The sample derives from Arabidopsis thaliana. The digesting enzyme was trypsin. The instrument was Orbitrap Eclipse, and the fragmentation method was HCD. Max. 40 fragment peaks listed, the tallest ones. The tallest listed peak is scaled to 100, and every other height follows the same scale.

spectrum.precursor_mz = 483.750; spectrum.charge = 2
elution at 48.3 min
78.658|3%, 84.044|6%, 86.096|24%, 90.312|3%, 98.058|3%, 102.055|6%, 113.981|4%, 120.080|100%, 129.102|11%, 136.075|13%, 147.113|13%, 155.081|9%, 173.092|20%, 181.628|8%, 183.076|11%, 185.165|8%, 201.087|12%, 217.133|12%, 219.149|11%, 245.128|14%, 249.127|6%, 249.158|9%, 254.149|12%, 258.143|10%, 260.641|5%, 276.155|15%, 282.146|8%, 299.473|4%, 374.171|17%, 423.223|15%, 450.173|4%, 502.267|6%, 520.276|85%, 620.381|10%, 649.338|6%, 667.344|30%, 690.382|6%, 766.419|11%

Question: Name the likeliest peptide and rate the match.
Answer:
- EAVFPFEK [99%]

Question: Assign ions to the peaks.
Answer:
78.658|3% [?], 84.044|6% [immonium E-18], 86.096|24% [?], 90.312|3% [?], 98.058|3% [?], 102.055|6% [a1], 113.981|4% [?], 120.080|100% [immonium F], 129.102|11% [y1-18], 136.075|13% [?], 147.113|13% [y1], 155.081|9% [?], 173.092|20% [a2], 181.628|8% [?], 183.076|11% [b2-18], 185.165|8% [?], 201.087|12% [b2], 217.133|12% [int. FP-28], 219.149|11% [?], 245.128|14% [int. FP], 249.127|6% [?], 249.158|9% [?], 254.149|12% [?], 258.143|10% [y2-18], 260.641|5% [y4^2], 276.155|15% [y2], 282.146|8% [b3-18], 299.473|4% [?], 374.171|17% [int. PFE], 423.223|15% [y3], 450.173|4% [?], 502.267|6% [y4-18], 520.276|85% [y4], 620.381|10% [?], 649.338|6% [y5-18], 667.344|30% [y5], 690.382|6% [?], 766.419|11% [y6]

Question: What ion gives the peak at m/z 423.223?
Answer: The ion y3 accounts for m/z 423.223: the last 3 residues (FEK), charge 1+.

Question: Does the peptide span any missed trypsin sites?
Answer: There are none.

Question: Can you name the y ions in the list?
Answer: y1, y2, y3, y4, y5 and y6.

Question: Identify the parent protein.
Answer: Carbamoyl phosphate synthase arginine-specific large chain, chloroplastic (CARB, Q42601), residues 997 to 1004; the same sequence is also encoded elsewhere (other genes: 3).